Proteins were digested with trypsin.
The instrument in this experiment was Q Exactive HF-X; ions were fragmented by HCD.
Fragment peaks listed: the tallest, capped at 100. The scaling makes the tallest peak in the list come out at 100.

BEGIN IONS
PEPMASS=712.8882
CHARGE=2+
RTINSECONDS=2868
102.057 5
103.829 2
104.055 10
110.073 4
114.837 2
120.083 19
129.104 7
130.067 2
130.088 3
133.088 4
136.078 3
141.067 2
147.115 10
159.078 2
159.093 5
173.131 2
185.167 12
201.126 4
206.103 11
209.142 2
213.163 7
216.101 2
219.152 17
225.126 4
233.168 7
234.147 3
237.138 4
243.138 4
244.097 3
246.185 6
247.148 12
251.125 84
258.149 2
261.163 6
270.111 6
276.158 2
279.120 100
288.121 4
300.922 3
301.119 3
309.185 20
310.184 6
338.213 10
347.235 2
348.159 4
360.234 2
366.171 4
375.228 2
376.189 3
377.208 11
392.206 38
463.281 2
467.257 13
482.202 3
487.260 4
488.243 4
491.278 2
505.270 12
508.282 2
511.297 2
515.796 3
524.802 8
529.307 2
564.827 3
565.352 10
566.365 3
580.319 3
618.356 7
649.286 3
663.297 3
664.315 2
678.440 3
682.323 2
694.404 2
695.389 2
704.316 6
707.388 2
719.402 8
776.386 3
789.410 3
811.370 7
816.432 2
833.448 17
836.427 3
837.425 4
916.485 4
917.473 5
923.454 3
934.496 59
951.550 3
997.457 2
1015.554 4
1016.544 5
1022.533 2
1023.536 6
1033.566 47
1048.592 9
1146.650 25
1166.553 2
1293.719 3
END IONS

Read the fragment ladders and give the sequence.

Precursor neutral mass is 1423.762 Da (m/z 712.8882, charge state 2+).

y series, reading in from the C-terminus, initial value water plus a proton (19.018):
y1 147.115: +128.097 = K
y2 276.158: +129.043 = E
y3 377.208: +101.050 = T
y4 505.270: +128.062 = Q
y5 618.356: +113.086 = L/I
y6 719.402: +101.046 = T
y7 833.448: +114.046 = N
y8 934.496: +101.048 = T
y9 1033.566: +99.070 = V
y10 1146.650: +113.084 = L/I
y11 1293.719: +147.069 = F
Whole peptide (MH+) minus the last y ion: 131.05 = M

Reading the b ions from the N-terminus, with a proton (1.007) as the start:
b2 279.120: +278.113 = possibly F + M
b3 392.206: +113.086 = L/I
b4 491.278: +99.072 = V

The matching peptide is MFIVTNTIQTEK; 1423.738 Da is its calculated mass. The steps do not tell L from I, so the letters chosen there are not shown by the ladders.

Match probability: 0.99
Fragment annotation:
- 102.057: immonium E
- 104.055: immonium M
- 120.083: immonium F
- 129.104: y1-H2O
- 130.088: y1-NH3
- 147.115: y1
- 173.131: internal VT-CO
- 185.167: internal IV-CO
- 201.126: internal VT
- 213.163: internal IV
- 216.101: internal TN
- 233.168: internal FI-CO
- 251.125: a2
- 258.149: y2-H2O
- 261.163: internal FI
- 276.158: y2
- 279.120: b2
- 360.234: internal FIV
- 377.208: y3
- 392.206: b3
- 463.281: a4
- 487.260: y4-H2O
- 488.243: y4-NH3
- 491.278: b4
- 505.270: y4
- 508.282: y9-H2O^2+
- 564.827: y10-H2O^2+
- 618.356: y5
- 719.402: y6
- 789.410: b7-H2O
- 833.448: y7
- 916.485: y8-H2O
- 917.473: y8-NH3
- 934.496: y8
- 1015.554: y9-H2O
- 1016.544: y9-NH3
- 1033.566: y9
- 1146.650: y10
- 1293.719: y11